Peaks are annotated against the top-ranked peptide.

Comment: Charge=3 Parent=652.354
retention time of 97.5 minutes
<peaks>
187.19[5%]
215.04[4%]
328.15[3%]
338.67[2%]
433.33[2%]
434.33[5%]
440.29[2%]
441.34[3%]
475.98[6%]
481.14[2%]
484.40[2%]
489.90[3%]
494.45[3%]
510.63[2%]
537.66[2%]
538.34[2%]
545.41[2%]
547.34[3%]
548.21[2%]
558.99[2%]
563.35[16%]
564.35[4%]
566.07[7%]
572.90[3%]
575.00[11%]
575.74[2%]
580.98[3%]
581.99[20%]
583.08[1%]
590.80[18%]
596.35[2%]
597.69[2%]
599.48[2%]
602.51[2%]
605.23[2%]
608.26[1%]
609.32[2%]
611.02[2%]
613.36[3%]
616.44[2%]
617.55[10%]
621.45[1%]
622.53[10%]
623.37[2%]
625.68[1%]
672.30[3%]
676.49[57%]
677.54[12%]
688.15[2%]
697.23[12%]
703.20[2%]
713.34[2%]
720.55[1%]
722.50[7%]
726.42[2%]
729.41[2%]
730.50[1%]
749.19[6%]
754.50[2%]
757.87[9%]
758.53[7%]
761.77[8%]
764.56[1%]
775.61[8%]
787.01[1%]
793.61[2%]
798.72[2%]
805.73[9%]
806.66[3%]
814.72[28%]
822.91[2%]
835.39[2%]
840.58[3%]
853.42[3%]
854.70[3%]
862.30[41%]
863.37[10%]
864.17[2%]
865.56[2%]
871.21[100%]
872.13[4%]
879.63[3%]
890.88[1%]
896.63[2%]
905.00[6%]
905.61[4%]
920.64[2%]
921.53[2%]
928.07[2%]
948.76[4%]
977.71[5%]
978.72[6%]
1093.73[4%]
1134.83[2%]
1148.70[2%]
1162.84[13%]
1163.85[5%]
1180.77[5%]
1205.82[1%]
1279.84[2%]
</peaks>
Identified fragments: 187.19 a2 | 433.33 b8++ | 434.33 y3 | 441.34 b4 | 494.45 b5-H2O | 563.35 y4 | 564.35 y4 13C | 581.99 b11-H2O++ | 590.80 b11++ | 676.49 y5 | 677.54 y5 13C | 697.23 b13++ | 757.87 y13++ | 761.77 b14++ | 775.61 y6 | 805.73 y14-H2O++ | 814.72 y14++ | 854.70 b15++ | 862.30 y7 or y15-H2O++ | 871.21 y15++ | 977.71 y8 | 978.72 b9 | 1093.73 b10 | 1162.84 b11-H2O | 1163.85 b11-H2O 13C | 1180.77 b11 | 1279.84 b12
Call: TIILATHDLDSVLEWTK (0.99)
Elemental formula: C89H143N21O28; Matched intensity: 65%; Bond coverage: 11 of 16; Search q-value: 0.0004; Protein match: Energy-coupling factor transporter ATP-binding protein EcfA2 (ecfA2, Q601T6); Location: 210-226; Organism: Mesomycoplasma hyopneumoniae

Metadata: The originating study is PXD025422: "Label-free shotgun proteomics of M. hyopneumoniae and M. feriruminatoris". Species listed for the study: Mesomycoplasma hyopneumoniae 232 and Mycoplasma feriruminatoris. Sample details: strain: 232; material: cells; medium: Hayflick medium without glucose with 0.5% sodium pyruvate; time: 48 h growth. Protease used: trypsin. The spectra come from LTQ Orbitrap Velos, and fragmentation was by CID. Fragment m/z values are accurate only to about 0.5.